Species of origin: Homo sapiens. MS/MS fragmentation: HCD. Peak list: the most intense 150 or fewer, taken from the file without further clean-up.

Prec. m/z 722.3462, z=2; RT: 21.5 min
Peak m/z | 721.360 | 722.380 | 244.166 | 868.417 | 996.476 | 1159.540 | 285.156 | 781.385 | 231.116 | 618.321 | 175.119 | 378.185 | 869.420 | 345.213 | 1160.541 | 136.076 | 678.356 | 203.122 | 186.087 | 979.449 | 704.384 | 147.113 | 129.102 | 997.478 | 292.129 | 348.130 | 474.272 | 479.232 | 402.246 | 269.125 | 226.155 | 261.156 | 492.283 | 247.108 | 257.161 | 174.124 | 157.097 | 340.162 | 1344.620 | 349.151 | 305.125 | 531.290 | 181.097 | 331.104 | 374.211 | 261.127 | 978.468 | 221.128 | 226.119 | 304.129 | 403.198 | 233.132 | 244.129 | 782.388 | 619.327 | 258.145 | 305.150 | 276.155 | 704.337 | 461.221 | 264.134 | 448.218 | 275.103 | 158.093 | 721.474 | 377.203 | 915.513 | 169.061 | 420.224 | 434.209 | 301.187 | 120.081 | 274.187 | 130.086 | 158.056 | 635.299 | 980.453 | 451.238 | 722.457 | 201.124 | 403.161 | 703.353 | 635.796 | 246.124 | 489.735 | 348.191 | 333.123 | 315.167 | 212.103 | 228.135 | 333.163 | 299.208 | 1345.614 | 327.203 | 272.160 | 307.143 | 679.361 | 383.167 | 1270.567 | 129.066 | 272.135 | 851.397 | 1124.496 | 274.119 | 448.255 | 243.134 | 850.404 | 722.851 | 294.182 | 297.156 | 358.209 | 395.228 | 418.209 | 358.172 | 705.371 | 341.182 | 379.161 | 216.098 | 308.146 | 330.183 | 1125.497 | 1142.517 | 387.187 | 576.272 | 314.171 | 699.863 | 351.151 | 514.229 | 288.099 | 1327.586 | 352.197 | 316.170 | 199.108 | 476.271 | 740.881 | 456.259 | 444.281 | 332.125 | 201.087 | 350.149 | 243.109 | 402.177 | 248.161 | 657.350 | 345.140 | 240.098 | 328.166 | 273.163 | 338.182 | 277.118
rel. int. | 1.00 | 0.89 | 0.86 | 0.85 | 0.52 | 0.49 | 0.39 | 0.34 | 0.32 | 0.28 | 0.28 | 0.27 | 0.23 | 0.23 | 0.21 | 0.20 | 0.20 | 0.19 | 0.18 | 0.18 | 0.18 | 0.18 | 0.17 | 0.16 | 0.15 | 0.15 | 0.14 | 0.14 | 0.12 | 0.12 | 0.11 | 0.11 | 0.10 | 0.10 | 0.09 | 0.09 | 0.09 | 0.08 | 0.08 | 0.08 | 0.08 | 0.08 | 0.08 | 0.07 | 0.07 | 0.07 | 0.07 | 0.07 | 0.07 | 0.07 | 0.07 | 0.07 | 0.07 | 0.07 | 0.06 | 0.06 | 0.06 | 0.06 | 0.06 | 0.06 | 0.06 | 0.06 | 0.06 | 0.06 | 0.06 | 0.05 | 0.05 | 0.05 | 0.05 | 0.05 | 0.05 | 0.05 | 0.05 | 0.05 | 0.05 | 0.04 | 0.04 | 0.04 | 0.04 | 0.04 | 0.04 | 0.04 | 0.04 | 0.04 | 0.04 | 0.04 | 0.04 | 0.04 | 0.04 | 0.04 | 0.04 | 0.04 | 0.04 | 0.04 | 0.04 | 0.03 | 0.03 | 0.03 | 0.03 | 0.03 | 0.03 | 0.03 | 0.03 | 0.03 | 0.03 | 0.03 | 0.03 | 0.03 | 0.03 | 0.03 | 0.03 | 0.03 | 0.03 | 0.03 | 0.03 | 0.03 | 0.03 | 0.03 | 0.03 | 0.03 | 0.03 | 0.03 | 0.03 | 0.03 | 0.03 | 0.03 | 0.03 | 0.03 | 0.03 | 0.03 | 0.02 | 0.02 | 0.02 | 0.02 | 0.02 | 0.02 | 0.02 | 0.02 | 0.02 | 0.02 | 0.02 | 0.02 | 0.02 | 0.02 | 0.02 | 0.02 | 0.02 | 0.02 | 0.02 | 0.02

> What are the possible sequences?
VGQYQSYSEQVR 0.99

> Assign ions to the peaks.
m/z 175.119: y(1)
m/z 274.187: y(2)
m/z 402.246: y(3)
m/z 531.290: y(4)
m/z 618.321: y(5)
m/z 781.385: y(6)
m/z 868.417: y(7)
m/z 996.476: y(8)
m/z 1159.540: y(9)
m/z 1344.620: y(11)
m/z 157.097: b(2)
m/z 285.156: b(3)
m/z 448.218: b(4)
m/z 576.272: b(5)
m/z 158.093: y(1)-NH3
m/z 850.404: y(7)-H2O
m/z 851.397: y(7)-NH3
m/z 978.468: y(8)-H2O
m/z 979.449: y(8)-NH3
m/z 489.735: y(8)-H2O^2
m/z 1142.517: y(9)-NH3
m/z 1270.567: y(10)-NH3
m/z 635.299: y(10)-H2O^2
m/z 1327.586: y(11)-NH3
m/z 129.102: a(2)
m/z 257.161: a(3)
m/z 420.224: a(4)
m/z 186.087: int GQ
m/z 216.098: int QS
m/z 228.135: int QV
m/z 264.134: int QY-CO
m/z 292.129: int QY
m/z 345.140: int SEQ
m/z 349.151: int GQY
m/z 379.161: int YQS
m/z 136.076: imm(Y)
m/z 619.327: y(5) isotope
m/z 635.796: y(10)-H2O^2 isotope
m/z 782.388: y(6) isotope
m/z 869.420: y(7) isotope
m/z 980.453: y(8)-NH3 isotope
m/z 997.478: y(8) isotope
m/z 1160.541: y(9) isotope
m/z 1345.614: y(11) isotope